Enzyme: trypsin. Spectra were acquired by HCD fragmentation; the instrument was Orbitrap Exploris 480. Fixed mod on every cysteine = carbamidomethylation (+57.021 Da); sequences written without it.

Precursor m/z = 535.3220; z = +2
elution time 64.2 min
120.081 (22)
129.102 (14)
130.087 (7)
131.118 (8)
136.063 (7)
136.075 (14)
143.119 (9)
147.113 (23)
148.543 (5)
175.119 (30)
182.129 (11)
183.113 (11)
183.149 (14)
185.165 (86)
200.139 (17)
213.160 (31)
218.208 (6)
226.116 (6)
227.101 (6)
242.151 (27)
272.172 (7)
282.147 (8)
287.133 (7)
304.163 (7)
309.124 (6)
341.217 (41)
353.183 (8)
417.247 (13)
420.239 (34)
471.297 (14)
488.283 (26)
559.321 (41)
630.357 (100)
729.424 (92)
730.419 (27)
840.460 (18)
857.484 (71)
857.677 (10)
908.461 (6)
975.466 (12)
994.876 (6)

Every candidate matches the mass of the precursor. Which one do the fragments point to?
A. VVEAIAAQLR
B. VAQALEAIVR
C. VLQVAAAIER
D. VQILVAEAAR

C, sequence VLQVAAAIER. Matched b and y ions: 1 for A, 1 for B, 10 for C and 3 for D.

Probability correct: 0.99
Fragment matches: 175.119 -> y1; 185.165 -> a2; 213.160 -> b2; 242.151 -> int LQ; 287.133 -> y2-NH3; 304.163 -> y2; 341.217 -> b3; 417.247 -> y3; 420.239 -> y8-H2O++; 488.283 -> y4; 559.321 -> y5; 630.357 -> y6; 729.424 -> y7; 840.460 -> y8-NH3; 857.484 -> y8